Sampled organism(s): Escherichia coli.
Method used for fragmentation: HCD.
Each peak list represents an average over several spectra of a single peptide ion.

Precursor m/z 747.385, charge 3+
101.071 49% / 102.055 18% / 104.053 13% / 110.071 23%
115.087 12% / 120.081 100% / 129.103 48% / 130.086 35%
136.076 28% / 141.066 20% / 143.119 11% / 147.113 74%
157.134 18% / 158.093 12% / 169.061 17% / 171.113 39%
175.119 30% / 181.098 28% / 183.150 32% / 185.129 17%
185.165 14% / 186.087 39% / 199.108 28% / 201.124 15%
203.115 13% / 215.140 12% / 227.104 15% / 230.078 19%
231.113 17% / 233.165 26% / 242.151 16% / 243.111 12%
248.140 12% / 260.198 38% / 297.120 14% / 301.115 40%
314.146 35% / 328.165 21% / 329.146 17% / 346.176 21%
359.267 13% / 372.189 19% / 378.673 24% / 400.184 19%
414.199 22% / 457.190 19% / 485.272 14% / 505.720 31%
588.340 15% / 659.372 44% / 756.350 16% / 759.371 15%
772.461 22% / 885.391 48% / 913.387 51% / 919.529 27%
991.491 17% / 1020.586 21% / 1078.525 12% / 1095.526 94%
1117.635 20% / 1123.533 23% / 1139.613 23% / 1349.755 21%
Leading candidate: ANQFLGMEPLPTFIANDVIK with a sodium ion in place of a proton (+21.982 Da); the site is not settled
Conf.: 0.99
Protein's organism: Escherichia coli
Explained peaks: y1 at 147.113, y2 at 260.198, y3 at 359.267, y5 at 588.340, y6 at 659.372, y7 at 772.461, y8 at 919.529, y9 at 1020.586, y10 at 1117.635, b2 at 186.087, b3 at 314.146, b8 at 913.387, b10 at 1123.533, y1-H2O at 129.103, y1-NH3 at 130.086, b2-NH3 at 169.061, b3-NH3 at 297.120, a2 at 158.093, a8 at 885.391, a10 at 1095.526, AND internal at 301.115, PTF-H2O internal at 328.165, NDV internal at 329.146, PTF internal at 346.176, ANDV internal at 400.184, IAND internal at 414.199, immonium Q at 101.071, immonium M at 104.053, immonium F at 120.081